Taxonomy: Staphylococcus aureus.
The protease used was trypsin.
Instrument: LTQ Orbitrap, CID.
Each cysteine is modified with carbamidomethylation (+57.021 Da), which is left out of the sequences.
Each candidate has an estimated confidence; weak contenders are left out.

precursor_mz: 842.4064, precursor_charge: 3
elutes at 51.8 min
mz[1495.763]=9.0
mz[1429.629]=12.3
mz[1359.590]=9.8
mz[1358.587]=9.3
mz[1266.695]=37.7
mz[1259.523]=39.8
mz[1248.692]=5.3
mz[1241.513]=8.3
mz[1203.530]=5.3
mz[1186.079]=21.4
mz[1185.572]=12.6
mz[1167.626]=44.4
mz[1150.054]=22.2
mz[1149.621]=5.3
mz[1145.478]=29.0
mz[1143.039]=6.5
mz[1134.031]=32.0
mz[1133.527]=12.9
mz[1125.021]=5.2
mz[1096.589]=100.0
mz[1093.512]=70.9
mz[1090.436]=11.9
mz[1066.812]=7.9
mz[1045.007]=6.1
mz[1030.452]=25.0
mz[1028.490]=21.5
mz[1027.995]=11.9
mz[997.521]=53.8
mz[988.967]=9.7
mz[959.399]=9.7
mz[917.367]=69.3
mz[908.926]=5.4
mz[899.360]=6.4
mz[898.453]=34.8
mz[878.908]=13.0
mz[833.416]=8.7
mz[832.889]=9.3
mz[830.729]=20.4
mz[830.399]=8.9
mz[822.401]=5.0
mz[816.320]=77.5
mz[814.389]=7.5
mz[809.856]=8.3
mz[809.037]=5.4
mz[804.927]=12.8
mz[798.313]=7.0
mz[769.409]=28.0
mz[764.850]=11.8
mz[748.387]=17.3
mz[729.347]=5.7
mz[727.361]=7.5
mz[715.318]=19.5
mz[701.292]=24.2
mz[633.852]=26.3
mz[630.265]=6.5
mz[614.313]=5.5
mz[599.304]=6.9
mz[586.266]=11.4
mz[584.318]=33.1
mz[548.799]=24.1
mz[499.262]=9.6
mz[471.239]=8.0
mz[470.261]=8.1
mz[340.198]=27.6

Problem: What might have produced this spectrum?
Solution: IQEVEGLEVVAVNDLTDDDMLAH, 99%

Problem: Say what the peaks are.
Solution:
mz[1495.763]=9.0 b14
mz[1429.629]=12.3 y13
mz[1359.590]=9.8 y12 M+1
mz[1358.587]=9.3 y12
mz[1266.695]=37.7 b12
mz[1259.523]=39.8 y11
mz[1248.692]=5.3 b12-H2O
mz[1241.513]=8.3 y11-H2O
mz[1203.530]=5.3 ?
mz[1186.079]=21.4 ?
mz[1185.572]=12.6 ?
mz[1167.626]=44.4 b11
mz[1150.054]=22.2 ?
mz[1149.621]=5.3 b11-H2O
mz[1145.478]=29.0 y10
mz[1143.039]=6.5 ?
mz[1134.031]=32.0 y21-NH3²⁺
mz[1133.527]=12.9 y21-H2O²⁺
mz[1125.021]=5.2 ?
mz[1096.589]=100.0 b10
mz[1093.512]=70.9 ?
mz[1090.436]=11.9 ?
mz[1066.812]=7.9 ?
mz[1045.007]=6.1 ?
mz[1030.452]=25.0 y9
mz[1028.490]=21.5 y19²⁺
mz[1027.995]=11.9 ?
mz[997.521]=53.8 b9
mz[988.967]=9.7 ?
mz[959.399]=9.7 ?
mz[917.367]=69.3 y8
mz[908.926]=5.4 ?
mz[899.360]=6.4 y8-H2O
mz[898.453]=34.8 b8
mz[878.908]=13.0 y16²⁺
mz[833.416]=8.7 ?
mz[832.889]=9.3 ?
mz[830.729]=20.4 ?
mz[830.399]=8.9 ?
mz[822.401]=5.0 ?
mz[816.320]=77.5 y7
mz[814.389]=7.5 y15²⁺
mz[809.856]=8.3 ?
mz[809.037]=5.4 ?
mz[804.927]=12.8 ?
mz[798.313]=7.0 y7-H2O
mz[769.409]=28.0 b7
mz[764.850]=11.8 y14²⁺
mz[748.387]=17.3 ?
mz[729.347]=5.7 ?
mz[727.361]=7.5 ?
mz[715.318]=19.5 y13²⁺
mz[701.292]=24.2 y6
mz[633.852]=26.3 ?
mz[630.265]=6.5 y11²⁺
mz[614.313]=5.5 ?
mz[599.304]=6.9 b5
mz[586.266]=11.4 y5
mz[584.318]=33.1 ?
mz[548.799]=24.1 ?
mz[499.262]=9.6 ?
mz[471.239]=8.0 y4
mz[470.261]=8.1 b4
mz[340.198]=27.6 y3

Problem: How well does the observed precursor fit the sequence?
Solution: Error in ppm: -1.2 (calculated m/z 842.4074).

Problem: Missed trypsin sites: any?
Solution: The peptide contains none.

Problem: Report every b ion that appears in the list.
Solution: b4, b5, b7, b8, b9, b10, b11, b12 and b14.

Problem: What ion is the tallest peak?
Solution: You are looking at b10 at m/z 1096.589, which corresponds to the first 10 residues (IQEVEGLEVV), charge 1+.